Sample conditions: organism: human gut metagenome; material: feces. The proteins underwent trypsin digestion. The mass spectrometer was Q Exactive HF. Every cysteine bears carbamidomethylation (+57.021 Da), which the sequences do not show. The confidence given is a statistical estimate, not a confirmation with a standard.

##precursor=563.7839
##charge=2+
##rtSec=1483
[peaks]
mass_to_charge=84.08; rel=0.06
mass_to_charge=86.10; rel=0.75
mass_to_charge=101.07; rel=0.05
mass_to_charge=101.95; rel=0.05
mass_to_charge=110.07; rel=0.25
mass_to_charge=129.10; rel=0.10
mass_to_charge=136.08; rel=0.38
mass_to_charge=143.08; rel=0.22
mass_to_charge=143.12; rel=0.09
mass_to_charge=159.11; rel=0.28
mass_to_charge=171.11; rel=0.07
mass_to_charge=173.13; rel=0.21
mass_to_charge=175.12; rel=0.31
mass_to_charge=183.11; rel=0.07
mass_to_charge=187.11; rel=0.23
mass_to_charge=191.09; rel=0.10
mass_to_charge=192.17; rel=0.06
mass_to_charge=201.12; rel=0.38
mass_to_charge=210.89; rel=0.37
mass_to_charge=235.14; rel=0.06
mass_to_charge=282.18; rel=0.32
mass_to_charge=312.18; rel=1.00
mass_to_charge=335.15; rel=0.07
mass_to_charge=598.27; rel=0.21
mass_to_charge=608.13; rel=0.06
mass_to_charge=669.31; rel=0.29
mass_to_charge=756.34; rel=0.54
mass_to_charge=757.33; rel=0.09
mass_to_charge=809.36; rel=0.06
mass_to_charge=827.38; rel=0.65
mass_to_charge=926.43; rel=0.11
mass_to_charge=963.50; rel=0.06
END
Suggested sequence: ISVASAGNDHR
Estimated probability: 0.99
Other candidates: n/a
Mods: none | Theoretical neutral mass: 1125.5527 Da | Mass error: +0.5 ppm | Intensity explained: 77% | Backbone bonds with an ion: 7 of 10 | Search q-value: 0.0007 | Residues the ladder does not order: I1-S2, G7-D9
Assignments: 86.10 [Imm-L/I], 110.07 [Imm-H], 143.12 [internal VA-CO], 159.11 [internal SV-CO], 171.11 [internal VA], 173.13 [a2], 175.12 [y1], 183.11 [b2-H2O], 187.11 [internal SV], 201.12 [b2], 282.18 [b3-H2O], 312.18 [y2], 335.15 [y6++], 598.27 [y5], 669.31 [y6], 756.34 [y7], 809.36 [y8-H2O], 827.38 [y8]